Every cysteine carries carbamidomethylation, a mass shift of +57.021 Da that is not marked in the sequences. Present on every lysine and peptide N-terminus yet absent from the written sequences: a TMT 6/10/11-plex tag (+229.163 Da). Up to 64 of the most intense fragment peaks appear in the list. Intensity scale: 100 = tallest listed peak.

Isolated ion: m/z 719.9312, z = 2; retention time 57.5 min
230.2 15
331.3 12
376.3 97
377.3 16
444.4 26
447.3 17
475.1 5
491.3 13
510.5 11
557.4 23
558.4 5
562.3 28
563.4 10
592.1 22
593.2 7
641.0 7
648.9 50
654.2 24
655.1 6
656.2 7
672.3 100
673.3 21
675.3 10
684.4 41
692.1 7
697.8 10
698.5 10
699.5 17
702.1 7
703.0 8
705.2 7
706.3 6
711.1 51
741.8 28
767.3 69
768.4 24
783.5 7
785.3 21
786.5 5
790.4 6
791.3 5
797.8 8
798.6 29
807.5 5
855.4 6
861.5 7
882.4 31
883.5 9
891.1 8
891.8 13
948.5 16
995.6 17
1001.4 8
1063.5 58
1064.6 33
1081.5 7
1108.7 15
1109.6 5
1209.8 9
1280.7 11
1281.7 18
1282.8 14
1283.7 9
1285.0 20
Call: TLLDLYDK, probability 99%
PTMs: only the fixed ones
Molecular formula: C61[13C]8H113N11[15N]2O19
Calculated mass: 1437.8485 Da
Mass error: -0.4 ppm
Cleavages seen: 7 of 7
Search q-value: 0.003
Protein match: Peripheral plasma membrane protein CASK (CASK, O14936)
Species: Homo sapiens
Measured neutral mass: 1437.848 Da
Residues the ladder does not order: none
Peak annotations:
b4+ 672.3
y1+ 376.3
y4+ 767.3
b7+ 1063.5
p-H2O++ 711.1
b7+ iso1 1064.6
y5+ 882.4
b2+ 444.4
y4+ iso1 768.4
y3+ 654.2
b3+ 557.4
b5+ 785.3
b4+ iso1 673.3
y6+ 995.6
b6+ 948.5
y1+ iso1 377.3
y7+ 1108.7
y2+ 491.3
b1+ 331.3
y5+ iso1 883.5
y3+ iso1 655.1
b3+ iso1 558.4
b5+ iso1 786.5
y7+ iso1 1109.6

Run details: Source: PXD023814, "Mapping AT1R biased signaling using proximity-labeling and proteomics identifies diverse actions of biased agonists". The sample was prepared from Homo sapiens. Digested with trypsin. Fragmentation: CID. MS2 resolution: low (0.5 m/z tolerance).